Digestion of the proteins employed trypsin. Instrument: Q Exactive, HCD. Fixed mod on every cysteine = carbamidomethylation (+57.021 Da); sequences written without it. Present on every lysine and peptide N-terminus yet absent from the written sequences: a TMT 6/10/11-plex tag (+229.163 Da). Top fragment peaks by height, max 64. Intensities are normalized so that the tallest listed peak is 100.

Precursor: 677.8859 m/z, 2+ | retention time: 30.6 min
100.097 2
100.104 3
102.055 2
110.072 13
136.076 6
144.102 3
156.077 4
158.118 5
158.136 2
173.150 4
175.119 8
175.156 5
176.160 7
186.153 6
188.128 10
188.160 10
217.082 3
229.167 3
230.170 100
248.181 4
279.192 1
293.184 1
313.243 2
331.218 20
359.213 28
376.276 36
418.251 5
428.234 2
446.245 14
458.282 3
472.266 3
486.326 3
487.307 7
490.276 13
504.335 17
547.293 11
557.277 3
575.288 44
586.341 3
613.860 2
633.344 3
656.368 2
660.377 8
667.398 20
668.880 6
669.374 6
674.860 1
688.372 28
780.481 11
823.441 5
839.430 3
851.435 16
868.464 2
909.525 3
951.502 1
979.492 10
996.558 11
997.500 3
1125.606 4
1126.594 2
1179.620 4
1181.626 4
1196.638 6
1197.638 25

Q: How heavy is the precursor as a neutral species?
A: 1353.757 Da. Working: subtract the proton mass 1.00728 from the m/z, then multiply by 2.

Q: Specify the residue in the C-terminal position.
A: Lysine (K).

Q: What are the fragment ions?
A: {"102.055": "imm(E)", "136.076": "imm(Y)", "217.082": "internal SE", "230.170": "intact tag", "331.218": "a1", "359.213": "b1", "376.276": "y1", "418.251": "a2", "428.234": "b2-H2O", "446.245": "b2", "486.326": "y2-H2O", "487.307": "y2-NH3", "504.335": "y2", "547.293": "a3", "557.277": "b3-H2O", "575.288": "b3", "660.377": "a4", "667.398": "y3", "668.880": "p-H2O^2+", "669.374": "p-NH3^2+", "688.372": "b4", "780.481": "y4", "823.441": "a5", "851.435": "b5", "909.525": "y5", "951.502": "a6", "979.492": "b6", "996.558": "y6"}

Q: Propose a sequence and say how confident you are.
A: ESELYQK
P(correct): 0.99